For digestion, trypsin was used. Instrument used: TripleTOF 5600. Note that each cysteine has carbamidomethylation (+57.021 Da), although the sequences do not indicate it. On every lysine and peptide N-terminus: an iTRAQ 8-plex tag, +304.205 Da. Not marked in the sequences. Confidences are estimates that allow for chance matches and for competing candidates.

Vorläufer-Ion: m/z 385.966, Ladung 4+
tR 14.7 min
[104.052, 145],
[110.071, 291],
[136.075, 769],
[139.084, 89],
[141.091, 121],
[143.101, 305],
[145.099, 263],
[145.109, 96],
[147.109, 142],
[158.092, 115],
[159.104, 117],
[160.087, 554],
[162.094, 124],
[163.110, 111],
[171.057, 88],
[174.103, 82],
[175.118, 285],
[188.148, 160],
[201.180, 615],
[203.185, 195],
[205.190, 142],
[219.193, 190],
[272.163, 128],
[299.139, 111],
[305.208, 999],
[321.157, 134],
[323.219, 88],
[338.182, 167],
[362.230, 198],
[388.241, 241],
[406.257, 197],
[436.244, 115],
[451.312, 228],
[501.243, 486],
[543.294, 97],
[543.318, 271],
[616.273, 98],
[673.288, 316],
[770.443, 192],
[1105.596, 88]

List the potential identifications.
MKGDYYR 0.99

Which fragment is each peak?
104.052 (immonium M), 136.075 (immonium Y), 158.092 (y1-17), 175.118 (y1), 321.157 (y2-17), 338.182 (y2), 501.243 (y3), 616.273 (y4), 673.288 (y5), 1105.596 (y6)

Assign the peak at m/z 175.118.
That peak, m/z 175.118, is y1: the last residue (R), charge 1+.

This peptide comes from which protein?
14-3-3 protein eta (Ywhah, P68510), residues 126 to 132; it is shared, with other genes numbering 3.